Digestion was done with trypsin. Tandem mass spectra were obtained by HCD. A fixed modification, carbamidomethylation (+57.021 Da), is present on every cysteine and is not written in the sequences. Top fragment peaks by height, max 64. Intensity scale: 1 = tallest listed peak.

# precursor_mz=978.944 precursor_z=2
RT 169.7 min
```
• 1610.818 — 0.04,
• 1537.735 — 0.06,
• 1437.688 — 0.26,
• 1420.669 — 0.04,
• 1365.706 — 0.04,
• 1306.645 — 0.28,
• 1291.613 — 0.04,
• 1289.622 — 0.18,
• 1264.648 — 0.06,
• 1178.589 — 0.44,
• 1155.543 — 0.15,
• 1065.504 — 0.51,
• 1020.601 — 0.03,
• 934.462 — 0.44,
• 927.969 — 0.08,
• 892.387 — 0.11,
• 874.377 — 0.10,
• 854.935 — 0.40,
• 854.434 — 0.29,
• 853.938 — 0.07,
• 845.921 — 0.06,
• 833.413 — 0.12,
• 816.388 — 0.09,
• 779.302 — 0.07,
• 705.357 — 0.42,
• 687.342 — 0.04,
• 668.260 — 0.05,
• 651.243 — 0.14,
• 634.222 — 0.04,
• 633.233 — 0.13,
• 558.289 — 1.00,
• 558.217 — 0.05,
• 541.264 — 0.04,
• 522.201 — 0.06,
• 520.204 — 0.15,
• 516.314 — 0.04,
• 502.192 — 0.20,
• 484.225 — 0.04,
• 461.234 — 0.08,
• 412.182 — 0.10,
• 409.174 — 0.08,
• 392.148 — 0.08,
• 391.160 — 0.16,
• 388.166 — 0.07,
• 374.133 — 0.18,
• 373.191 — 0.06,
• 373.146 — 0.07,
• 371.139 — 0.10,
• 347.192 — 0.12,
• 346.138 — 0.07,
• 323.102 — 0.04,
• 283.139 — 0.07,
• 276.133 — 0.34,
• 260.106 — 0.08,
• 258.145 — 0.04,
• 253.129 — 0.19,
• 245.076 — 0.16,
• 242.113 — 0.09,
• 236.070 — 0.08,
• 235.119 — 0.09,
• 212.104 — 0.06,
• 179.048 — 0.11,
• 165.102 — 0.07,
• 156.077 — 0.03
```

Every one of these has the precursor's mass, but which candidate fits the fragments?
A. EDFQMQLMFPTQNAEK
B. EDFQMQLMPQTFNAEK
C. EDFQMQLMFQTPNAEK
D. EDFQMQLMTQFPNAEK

Answer: D (EDFQMQLMTQFPNAEK).

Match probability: 0.99
Fragment ions:
  558.289 y(5)
  1065.504 y(9)
  934.462 y(8)
  1178.589 y(10)
  705.357 y(6)
  276.133 int. FQ
  1306.645 y(11)
  1437.688 y(12)
  502.192 b(4)-H2O
  374.133 b(3)-H2O
  1289.622 y(11)-NH3
  245.076 b(2)
  391.160 int. DFQ
  520.204 b(4)
  651.243 b(5)
  633.233 b(5)-H2O
  833.413 y(7)
  347.192 y(3)
  892.387 b(7)
  412.182 int. PNAE
  874.377 b(7)-H2O
  816.388 y(7)-NH3
  392.148 b(3)
  461.234 y(4)
  260.106 int. QM
  779.302 b(6)
  283.139 int. PNA
  388.166 int. QMQ
  373.191 int. MQL
  522.201 int. DFQM
  212.104 int. PN
  258.145 y(2)-H2O
  1420.669 y(12)-NH3
  541.264 y(5)-NH3
  634.222 b(5)-NH3
  687.342 y(6)-H2O